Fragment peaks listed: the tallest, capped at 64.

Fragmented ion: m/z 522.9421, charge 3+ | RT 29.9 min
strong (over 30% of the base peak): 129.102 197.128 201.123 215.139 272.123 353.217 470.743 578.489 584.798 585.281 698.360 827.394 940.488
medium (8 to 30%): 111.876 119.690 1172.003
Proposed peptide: EIGVDILEIGHSER
Confidence in the match: very likely, 90%
PTMs: none; Monoisotopic mass: 1565.8049 Da; Precursor mass error: -0.3 ppm; Explained intensity: 62%; Source protein: Triosephosphate isomerase (CPZ25_014530, A0A4P9CCL6); Taxon: Eubacterium maltosivorans
Fragment ions: 215.14 (a2) | 585.28 (y5) | 698.36 (y6) | 827.39 (y7) | 470.74 (y8++) | 584.80 (y10++) | 940.49 (y8) | 272.12 (int(GVD))

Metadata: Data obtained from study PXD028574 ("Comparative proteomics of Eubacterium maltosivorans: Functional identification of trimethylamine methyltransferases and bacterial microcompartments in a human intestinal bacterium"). Sample species: Eubacterium maltosivorans. Conditions of this sample: material: cells; medium: basal medium with 2.5 g/L peptone and 2.5 g/L yeast extract; treatment: carnitine; dose: 20 mM; time: late exponential phase. Proteolytic enzyme: trypsin. Tandem mass spectra were obtained on Orbitrap Exploris 480 by means of HCD fragmentation.